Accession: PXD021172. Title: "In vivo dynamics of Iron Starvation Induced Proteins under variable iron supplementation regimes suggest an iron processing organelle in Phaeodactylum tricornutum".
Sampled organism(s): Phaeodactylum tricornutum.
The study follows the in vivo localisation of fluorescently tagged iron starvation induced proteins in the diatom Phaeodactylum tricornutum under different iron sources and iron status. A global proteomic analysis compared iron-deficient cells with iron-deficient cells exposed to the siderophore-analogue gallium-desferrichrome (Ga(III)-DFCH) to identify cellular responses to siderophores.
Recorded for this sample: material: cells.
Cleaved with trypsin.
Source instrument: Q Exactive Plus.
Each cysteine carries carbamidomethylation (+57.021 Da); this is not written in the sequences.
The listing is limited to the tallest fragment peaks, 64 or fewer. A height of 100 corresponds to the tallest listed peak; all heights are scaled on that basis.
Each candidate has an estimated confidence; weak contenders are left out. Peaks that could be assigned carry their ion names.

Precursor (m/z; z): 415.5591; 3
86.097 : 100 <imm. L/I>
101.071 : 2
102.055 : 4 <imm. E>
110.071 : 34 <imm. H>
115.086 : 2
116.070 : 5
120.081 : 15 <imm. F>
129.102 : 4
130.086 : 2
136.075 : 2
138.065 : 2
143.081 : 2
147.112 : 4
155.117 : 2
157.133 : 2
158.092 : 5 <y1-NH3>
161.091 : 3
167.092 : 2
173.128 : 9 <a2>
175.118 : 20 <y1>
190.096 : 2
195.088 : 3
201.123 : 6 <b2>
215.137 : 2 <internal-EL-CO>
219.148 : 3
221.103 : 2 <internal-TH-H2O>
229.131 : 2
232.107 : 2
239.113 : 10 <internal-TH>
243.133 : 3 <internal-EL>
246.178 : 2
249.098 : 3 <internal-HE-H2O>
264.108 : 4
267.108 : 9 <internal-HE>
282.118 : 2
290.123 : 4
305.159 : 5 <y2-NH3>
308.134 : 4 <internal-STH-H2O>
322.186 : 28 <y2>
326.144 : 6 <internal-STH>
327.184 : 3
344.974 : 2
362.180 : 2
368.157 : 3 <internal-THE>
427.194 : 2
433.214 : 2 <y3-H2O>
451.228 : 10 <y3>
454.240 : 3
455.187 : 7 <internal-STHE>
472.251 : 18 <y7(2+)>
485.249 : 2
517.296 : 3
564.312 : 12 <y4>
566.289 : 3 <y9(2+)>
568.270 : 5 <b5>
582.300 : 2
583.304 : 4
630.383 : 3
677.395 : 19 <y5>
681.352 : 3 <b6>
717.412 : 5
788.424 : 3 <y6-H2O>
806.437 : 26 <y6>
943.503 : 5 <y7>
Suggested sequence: LSTHELLEFR, 0.99
Modified residues: none | Chemical formula: C56H89N15O17 | Monoisotopic mass: 1243.6561 Da | Neutral mass: 1243.655 Da | Order not shown by the fragments: none